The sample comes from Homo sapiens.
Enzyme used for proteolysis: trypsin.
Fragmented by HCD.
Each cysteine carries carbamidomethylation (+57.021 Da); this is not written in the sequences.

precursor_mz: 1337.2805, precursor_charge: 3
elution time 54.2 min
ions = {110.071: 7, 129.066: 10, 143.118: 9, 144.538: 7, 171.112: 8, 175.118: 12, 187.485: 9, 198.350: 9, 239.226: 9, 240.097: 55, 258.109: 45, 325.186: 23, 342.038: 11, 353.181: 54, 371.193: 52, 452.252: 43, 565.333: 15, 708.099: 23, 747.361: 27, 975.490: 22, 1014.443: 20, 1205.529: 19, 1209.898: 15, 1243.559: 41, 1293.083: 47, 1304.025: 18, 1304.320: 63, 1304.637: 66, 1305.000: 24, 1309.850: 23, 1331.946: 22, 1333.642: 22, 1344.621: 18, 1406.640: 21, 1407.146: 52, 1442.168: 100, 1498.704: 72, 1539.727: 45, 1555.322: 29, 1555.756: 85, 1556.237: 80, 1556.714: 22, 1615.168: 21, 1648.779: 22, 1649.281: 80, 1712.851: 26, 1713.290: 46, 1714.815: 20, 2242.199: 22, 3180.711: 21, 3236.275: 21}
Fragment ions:
110.071  immonium H
143.118  a2
171.112  b2
175.118  y1
747.361  y6
975.490  y8
1014.443  b9
1205.529  y10
1344.621  b24-H2O++
1406.640  y24++
1407.146  y24++ isotope
1442.168  y25++
1498.704  y26++
Call: AVDGDEQWILAEVVSYSHATNKYEVDDIDEEGKER
Confidence: 60%
Alternatives: none
Observed mass: 4008.820 Da